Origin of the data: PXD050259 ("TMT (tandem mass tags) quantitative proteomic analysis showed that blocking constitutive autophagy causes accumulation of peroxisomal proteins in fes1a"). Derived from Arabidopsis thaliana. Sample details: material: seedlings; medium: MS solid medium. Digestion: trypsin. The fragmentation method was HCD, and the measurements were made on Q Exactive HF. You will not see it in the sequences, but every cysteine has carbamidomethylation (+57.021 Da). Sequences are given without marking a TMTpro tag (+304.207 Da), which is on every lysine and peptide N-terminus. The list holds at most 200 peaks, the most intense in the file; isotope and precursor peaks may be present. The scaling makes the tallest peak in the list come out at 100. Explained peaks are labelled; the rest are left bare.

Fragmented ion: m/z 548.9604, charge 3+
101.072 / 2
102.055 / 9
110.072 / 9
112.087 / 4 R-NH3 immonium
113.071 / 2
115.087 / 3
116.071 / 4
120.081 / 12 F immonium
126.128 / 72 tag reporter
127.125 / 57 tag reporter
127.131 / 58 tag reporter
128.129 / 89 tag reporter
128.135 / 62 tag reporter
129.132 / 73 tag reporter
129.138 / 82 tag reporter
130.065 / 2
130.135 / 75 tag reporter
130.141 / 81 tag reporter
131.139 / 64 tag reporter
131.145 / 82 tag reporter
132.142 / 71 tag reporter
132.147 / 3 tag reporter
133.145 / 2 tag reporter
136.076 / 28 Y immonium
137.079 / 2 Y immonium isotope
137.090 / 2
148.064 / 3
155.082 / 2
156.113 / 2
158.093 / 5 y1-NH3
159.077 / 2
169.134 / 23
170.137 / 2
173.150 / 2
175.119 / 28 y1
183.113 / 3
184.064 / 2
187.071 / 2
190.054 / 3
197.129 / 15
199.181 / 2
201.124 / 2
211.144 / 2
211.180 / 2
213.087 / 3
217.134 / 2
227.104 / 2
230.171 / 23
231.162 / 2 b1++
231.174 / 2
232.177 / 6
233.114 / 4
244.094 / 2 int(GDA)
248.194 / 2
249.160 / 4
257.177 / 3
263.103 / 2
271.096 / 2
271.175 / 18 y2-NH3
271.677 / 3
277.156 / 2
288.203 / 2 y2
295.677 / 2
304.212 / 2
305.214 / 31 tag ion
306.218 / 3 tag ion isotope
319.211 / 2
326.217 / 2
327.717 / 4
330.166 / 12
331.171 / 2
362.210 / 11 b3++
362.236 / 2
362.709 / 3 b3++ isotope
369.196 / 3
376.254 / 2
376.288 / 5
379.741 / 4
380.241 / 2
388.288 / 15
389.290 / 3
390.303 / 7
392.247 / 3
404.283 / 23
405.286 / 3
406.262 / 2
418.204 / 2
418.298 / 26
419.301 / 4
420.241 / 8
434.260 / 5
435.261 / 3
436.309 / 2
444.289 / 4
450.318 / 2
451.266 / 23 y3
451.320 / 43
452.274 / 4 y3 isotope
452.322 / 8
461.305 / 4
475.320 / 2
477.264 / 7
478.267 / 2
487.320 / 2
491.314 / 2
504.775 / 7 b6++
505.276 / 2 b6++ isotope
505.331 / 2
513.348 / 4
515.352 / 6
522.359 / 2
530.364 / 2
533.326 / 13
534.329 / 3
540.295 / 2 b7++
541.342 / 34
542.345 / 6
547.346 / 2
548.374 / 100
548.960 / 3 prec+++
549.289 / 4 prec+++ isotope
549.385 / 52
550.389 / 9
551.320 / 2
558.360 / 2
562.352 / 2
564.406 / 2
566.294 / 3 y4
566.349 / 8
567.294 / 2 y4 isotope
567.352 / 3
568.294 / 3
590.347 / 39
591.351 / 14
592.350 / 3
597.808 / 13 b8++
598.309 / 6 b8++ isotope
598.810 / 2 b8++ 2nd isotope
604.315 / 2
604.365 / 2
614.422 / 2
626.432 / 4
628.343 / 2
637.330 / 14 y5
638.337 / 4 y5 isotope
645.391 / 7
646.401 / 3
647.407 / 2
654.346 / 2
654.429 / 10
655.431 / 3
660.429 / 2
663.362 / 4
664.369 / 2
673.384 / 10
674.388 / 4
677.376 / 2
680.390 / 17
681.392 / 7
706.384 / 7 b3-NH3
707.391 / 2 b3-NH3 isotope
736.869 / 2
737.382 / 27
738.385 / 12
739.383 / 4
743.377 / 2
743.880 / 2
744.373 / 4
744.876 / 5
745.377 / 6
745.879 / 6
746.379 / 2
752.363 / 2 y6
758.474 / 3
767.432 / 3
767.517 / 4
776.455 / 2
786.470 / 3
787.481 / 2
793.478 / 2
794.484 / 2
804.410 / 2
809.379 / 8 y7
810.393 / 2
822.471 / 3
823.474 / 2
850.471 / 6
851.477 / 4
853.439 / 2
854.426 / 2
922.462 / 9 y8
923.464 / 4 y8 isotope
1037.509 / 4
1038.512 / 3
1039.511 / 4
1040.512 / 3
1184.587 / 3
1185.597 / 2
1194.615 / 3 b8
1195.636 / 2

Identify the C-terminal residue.
Arginine, written R.

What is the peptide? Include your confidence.
RFDLGDADYLR, probability 99%

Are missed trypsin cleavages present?
Cleavage was missed after R1, for a total of 1.

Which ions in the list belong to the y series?
y1, y2, y3, y4, y5, y6, y7 and y8.

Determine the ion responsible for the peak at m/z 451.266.
m/z 451.266 is due to y3, that is, the last 3 residues (YLR), charge 1+.